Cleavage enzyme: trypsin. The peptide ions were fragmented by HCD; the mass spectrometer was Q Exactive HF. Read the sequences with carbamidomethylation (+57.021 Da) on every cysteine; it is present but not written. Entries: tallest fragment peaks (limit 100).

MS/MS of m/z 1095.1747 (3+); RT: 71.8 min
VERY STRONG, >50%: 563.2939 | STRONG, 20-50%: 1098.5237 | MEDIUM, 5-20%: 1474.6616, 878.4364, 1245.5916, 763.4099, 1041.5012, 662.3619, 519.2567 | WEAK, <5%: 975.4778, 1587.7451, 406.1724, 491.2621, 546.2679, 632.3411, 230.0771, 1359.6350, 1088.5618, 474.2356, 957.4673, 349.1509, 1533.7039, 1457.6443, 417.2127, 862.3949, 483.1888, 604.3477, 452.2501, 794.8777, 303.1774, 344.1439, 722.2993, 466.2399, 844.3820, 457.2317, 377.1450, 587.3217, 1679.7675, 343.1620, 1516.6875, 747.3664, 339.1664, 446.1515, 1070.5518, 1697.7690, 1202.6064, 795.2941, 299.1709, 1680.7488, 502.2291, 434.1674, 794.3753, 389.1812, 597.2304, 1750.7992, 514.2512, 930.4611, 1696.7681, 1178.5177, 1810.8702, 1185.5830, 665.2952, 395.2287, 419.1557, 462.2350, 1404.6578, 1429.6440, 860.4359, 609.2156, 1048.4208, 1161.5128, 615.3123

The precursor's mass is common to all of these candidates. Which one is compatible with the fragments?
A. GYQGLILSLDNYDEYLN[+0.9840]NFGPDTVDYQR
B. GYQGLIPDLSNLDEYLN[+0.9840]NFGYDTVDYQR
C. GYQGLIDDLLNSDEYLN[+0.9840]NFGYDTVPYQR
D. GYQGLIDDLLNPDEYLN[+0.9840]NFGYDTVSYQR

The peptide is GYQGLIDDLLNSDEYLN[+0.9840]NFGYDTVPYQR (C).

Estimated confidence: good
Other contenders: GYQGLIDDLLNSDEYLNN[+0.9840]FGYDTVPYQR - speculative
Peaks accounted for, assuming the first:
| m/z | ion |
|---|---|
| 303.1774 | y2 |
| 466.2399 | y3 |
| 563.2939 | y4 |
| 662.3619 | y5 |
| 763.4099 | y6 |
| 878.4364 | y7 |
| 1041.5012 | y8 |
| 1098.5237 | y9 |
| 1245.5916 | y10 |
| 1359.6350 | y11 |
| 1474.6616 | y12 |
| 1587.7451 | y13 |
| 794.3753 | y13(2+) |
| 1750.7992 | y14 |
| 349.1509 | b3 |
| 406.1724 | b4 |
| 519.2567 | b5 |
| 632.3411 | b6 |
| 747.3664 | b7 |
| 862.3949 | b8 |
| 975.4778 | b9 |
| 1088.5618 | b10 |
| 1202.6064 | b11 |
| 1404.6578 | b13 |
| 1533.7039 | b14 |
| 1696.7681 | b15 |
| 546.2679 | y4-NH3 |
| 1457.6443 | y12-NH3 |
| 502.2291 | b5-NH3 |
| 615.3123 | b6-NH3 |
| 844.3820 | b8-H2O |
| 957.4673 | b9-H2O |
| 1070.5518 | b10-H2O |
| 1185.5830 | b11-NH3 |
| 1516.6875 | b14-NH3 |
| 491.2621 | a5 |
| 604.3477 | a6 |
| 230.0771 | N[+0.9840]N internal |
| 299.1709 | QGL internal |
| 343.1620 | LN[+0.9840]N internal |
| 344.1439 | IDD internal |
| 377.1450 | N[+0.9840]NF internal |
| 389.1812 | PYQ internal |
| 434.1674 | N[+0.9840]NFG internal |
| 446.1515 | NSDE internal |
| 457.2317 | LIDD internal |
| 462.2350 | YQGL internal |
| 483.1888 | FGYD internal |
| 794.8777 | y13(2+)+i |
| 1697.7690 | b15+i |